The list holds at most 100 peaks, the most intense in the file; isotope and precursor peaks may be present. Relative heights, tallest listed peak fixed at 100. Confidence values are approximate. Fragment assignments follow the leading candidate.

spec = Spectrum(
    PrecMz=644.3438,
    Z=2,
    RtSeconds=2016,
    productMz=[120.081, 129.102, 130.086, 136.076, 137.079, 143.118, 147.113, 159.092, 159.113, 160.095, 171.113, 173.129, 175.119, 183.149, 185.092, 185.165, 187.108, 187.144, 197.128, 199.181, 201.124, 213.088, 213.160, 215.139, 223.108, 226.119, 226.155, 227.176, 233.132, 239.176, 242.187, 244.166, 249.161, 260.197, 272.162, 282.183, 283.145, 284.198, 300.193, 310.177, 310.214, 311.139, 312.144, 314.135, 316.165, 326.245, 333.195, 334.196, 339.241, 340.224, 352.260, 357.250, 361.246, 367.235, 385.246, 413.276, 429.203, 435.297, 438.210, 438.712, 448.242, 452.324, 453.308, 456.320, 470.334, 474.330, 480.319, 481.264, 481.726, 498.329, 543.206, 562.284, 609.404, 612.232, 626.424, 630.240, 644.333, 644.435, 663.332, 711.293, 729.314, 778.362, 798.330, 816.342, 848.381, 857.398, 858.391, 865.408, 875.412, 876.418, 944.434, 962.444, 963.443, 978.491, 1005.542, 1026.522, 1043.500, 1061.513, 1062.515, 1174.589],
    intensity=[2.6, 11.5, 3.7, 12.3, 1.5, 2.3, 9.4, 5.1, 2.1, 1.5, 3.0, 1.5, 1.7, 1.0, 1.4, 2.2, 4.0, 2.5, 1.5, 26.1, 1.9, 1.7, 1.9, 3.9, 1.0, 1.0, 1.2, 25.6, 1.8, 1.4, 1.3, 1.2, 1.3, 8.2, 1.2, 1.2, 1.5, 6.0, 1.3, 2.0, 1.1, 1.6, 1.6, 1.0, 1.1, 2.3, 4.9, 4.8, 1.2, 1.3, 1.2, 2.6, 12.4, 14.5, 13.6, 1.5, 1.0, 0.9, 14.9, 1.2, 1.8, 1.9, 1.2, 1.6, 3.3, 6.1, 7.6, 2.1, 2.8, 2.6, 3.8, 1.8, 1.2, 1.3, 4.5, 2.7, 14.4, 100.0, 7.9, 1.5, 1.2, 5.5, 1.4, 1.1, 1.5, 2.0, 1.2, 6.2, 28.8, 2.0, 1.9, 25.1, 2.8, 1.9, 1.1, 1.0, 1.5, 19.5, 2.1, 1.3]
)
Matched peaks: y1-H2O = 129.102 | y1-NH3 = 130.086 | y1 = 147.113 | internal VS-CO = 159.113 | internal SP = 185.092 | internal LV-CO = 185.165 | internal VS = 187.108 | a2 = 199.181 | internal PD = 213.088 | internal LV = 213.160 | b2 = 227.176 | internal LVS-H2O = 282.183 | internal LVS = 300.193 | internal PDT = 314.135 | b3 = 326.245 | b4 = 413.276 | y8-H2O^2 = 429.203 | y8^2 = 438.210 | y8^2+i = 438.712 | y4 = 448.242 | y9^2 = 481.726 | internal PDTND = 543.206 | y5 = 562.284 | internal PDTNDS = 630.240 | y6 = 663.332 | y7 = 778.362 | y8-H2O = 857.398 | y8-NH3 = 858.391 | y8 = 875.412 | y8+i = 876.418 | y9-H2O = 944.434 | y9 = 962.444 | y9+i = 963.443 | y10-H2O = 1043.500 | y10 = 1061.513 | y10+i = 1062.515 | y11 = 1174.589
Interpretation: LLVSPDTNDSVK, 99%
Elemental formula: C55H94N14O21
Theoretical neutral mass: 1286.6718 Da
Share of listed intensity explained: 43%
Backbone bonds with an ion: 9 of 11
Neutral mass: 1286.673 Da
Residues whose order the peaks leave open: D9-V11

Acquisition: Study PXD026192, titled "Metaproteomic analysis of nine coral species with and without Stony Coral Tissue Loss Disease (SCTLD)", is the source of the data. Experimental condition: organism: Meandrina meandrites; material: coral nubbin (tissue with skeleton). The proteins had been digested by trypsin. Acquired on Orbitrap Fusion Lumos.